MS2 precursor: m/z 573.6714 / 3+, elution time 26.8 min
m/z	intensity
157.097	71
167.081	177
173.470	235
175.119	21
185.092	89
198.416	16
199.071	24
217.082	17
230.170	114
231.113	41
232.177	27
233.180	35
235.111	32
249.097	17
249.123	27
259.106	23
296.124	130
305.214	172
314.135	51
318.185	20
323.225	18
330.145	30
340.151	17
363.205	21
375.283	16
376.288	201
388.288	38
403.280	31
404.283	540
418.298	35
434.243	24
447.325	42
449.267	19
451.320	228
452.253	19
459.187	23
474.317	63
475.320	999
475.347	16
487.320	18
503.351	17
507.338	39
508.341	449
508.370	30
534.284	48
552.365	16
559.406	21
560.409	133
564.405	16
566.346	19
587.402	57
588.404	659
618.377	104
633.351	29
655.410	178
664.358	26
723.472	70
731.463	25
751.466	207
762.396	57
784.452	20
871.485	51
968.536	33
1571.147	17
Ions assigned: 451.320 -> y1 +K[+304.2054] | 508.341 -> y2 +G | 655.410 -> y3 +F | 784.452 -> y4 +E | 871.485 -> y5 +S | 968.536 -> y6 +P | 404.283 -> b1 +[+304.2054]-V | 475.320 -> b2 +A | 588.404 -> b3 +I | 751.466 -> b4 +Y | 376.288 -> a1 | 447.325 -> a2 | 560.409 -> a3 | 723.472 -> a4 | 157.097 -> internal PS-CO | 167.081 -> internal PS-H2O | 185.092 -> internal PS | 199.071 -> internal SE-H2O | 217.082 -> internal SE | 296.124 -> internal PSE-H2O | 314.135 -> internal PSE | 305.214 -> whole tag
Proposed peptides:
  [+304.2054]-VAIYPSEFGK[+304.2054], confident
Elemental formula: C67[13C]14H127N17[15N]2O21; Theoretical neutral mass: 1717.9864 Da; Precursor mass error: +3.5 ppm; Matched intensity: 75%; Bond coverage: 9 of 9; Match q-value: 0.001; Protein: Pre-rRNA-processing protein ESF1 (ESF1, Q06344); Position in protein: 181-190; Order not fixed by the main ion series: none

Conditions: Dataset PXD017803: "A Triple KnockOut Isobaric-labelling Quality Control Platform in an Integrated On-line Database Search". Sample origin: Saccharomyces cerevisiae. The study presents a quality control platform for isobaric-tag (TMTpro) quantification built on a Triple Knock-Out yeast digest standard, in which knockout channels reveal ratio compression from ion interference. Labelled standard digests are acquired with different acquisition methods to compare interference and instrument performance. The protease here was trypsin. Spectra were acquired by HCD fragmentation.